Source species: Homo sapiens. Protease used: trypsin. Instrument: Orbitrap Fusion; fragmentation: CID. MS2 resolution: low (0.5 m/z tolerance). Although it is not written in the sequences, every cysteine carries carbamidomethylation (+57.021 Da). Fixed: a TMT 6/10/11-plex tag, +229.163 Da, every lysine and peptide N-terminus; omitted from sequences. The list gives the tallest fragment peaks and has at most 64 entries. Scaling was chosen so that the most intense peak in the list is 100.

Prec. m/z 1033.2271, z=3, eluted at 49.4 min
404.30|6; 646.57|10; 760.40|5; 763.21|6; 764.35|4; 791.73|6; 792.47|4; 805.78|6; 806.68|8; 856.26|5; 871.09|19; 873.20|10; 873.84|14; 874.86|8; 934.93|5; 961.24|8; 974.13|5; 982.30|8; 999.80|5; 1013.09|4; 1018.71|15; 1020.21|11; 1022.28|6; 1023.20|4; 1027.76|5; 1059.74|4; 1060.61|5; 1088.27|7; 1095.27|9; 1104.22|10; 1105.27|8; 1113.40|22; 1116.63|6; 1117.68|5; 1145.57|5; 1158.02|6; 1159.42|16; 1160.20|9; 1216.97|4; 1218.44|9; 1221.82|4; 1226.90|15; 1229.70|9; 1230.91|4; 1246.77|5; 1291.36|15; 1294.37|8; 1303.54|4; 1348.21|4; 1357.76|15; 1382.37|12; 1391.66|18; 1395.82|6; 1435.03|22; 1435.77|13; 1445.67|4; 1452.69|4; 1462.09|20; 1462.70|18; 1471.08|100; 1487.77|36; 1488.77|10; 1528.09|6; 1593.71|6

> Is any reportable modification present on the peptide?
No modification to report.

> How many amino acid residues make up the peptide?
26 residues in total.

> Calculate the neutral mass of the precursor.
Using (m/z − 1.00728) × 3, the mass is 3096.659 Da.

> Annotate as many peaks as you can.
y14 (1487.77) | y16²⁺ +PR (871.09) | y17²⁺ +Q (934.93) | y19²⁺ +GL (1020.21) | y20²⁺ +W (1113.40) | y22²⁺ +NL (1226.90) | y23²⁺ +E (1291.36) | y25²⁺ +SI (1391.66) | b2 +SS (404.30) | b4 +IE (646.57) | b5 +N (760.40) | b7 +LW (1059.74) | b8 +G (1116.63) | b9 +L (1229.70) | b10 +Q (1357.76) | b16²⁺ (982.30) | b18²⁺ +LL (1095.27) | b19²⁺ +Q (1159.42) | b25²⁺ (1462.09) | y20-H2O²⁺ (1104.22) | y25-H2O²⁺ (1382.37) | y14 iso1 (1488.77)

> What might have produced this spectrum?
#1 SSIENLWGLQPRPPASLLQPTASYSR - 99%

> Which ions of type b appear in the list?
b2, b4, b5, b7, b8, b9, b10, b16, b18, b19 and b25.

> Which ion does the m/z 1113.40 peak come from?
The ion at m/z 1113.40 is y20²⁺, corresponding to the last 20 residues (WGLQPRPPASLLQPTASYSR), charge 2+.

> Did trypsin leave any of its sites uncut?
No.

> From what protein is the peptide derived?
E3 ubiquitin-protein ligase TRIM37 (TRIM37, O94972), residues 629 to 654.